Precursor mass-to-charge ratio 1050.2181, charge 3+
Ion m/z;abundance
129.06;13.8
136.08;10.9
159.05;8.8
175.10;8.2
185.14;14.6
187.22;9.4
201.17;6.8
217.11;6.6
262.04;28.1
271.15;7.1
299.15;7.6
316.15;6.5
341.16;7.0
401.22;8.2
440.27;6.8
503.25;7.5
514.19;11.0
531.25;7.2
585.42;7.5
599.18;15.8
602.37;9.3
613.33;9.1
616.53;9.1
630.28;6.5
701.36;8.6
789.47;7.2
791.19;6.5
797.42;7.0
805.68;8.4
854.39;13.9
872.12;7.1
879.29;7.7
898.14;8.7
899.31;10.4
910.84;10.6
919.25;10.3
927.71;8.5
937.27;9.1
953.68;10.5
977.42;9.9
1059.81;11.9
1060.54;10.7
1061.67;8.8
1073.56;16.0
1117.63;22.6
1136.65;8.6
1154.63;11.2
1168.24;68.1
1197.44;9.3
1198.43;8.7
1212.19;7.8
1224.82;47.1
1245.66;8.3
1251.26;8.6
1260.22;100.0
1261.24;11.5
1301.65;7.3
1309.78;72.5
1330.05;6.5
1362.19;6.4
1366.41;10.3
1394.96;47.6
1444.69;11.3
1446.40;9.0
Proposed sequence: FNVGLVAITDVQNARAQYDTVLANEVTAR, probability 90%
Elemental formula: C137H222N40O45; Monoisotopic mass: 3147.6313 Da; Precursor mass error: +0.4 ppm; Bond coverage: 13 of 28; Neutral mass: 3147.632 Da
Identified fragments: 136.08 Y immonium; 175.10 y1; 262.04 b2; 401.22 b4-NH3; 503.25 a5; 514.19 b5-NH3; 531.25 b5; 602.37 a6; 613.33 b6-NH3; 630.28 b6; 701.36 b7; 797.42 b8-NH3; 854.39 y15(2+); 899.31 b17(2+); 1060.54 y19(2+); 1073.56 y10; 1117.63 y20(2+); 1168.24 y21(2+); 1224.82 y22(2+); 1251.26 y23-H2O(2+); 1260.22 y23(2+); 1309.78 y24(2+); 1366.41 y25(2+); 1394.96 y26(2+); 1444.69 y27(2+)

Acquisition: Cleavage enzyme: trypsin. Instrument = Orbitrap Fusion; fragmentation = HCD. The fragment scans are low resolution (about ±0.5 m/z).